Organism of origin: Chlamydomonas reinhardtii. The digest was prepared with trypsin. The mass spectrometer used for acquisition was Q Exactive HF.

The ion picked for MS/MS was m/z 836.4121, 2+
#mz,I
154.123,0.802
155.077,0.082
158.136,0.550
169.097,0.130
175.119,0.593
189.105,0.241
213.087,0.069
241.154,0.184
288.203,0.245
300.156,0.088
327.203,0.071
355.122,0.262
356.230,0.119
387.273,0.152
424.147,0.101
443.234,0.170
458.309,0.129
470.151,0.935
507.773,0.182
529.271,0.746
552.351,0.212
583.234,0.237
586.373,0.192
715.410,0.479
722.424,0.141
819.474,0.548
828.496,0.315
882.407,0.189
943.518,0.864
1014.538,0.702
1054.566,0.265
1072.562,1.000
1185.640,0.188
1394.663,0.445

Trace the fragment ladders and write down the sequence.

The uncharged mass of the precursor at m/z 836.4121 (2+) is 1670.810 Da.

We read the y series from the C-terminus, starting from water plus a proton (19.018):
y1 175.119: +156.101 = R
y2 288.203: +113.084 = L/I
y3 387.273: +99.070 = V
y4 458.309: +71.036 = A
y5 586.373: +128.064 = Q
y6 715.410: +129.037 = E
y7 828.496: +113.086 = L/I
y8 943.518: +115.022 = D
y9 1072.562: +129.044 = E
y10 1185.640: +113.078 = L/I
From the final y ion to the full peptide (MH+): 486.18 = residues left unassigned

That gives {486.18}LEDLEQAVLR; these steps do not settle the rest. L is written for L/I.

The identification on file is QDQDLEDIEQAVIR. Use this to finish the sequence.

486.18 Da is QDQD, whose residues add up to 486.171.
Whole peptide: calculated 1670.811 Da, measured 1670.810.

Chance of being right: 0.99
Interpreted peaks: y9 at 1072.562 | b4-NH3 at 470.151 | y8 at 943.518 | y1 at 175.119 | y6 at 715.410 | y7 at 828.496 | y9-H2O at 1054.566 | b3-NH3 at 355.122 | y2 at 288.203 | b5-NH3 at 583.234 | y5 at 586.373 | y10 at 1185.640 | y3 at 387.273 | y4 at 458.309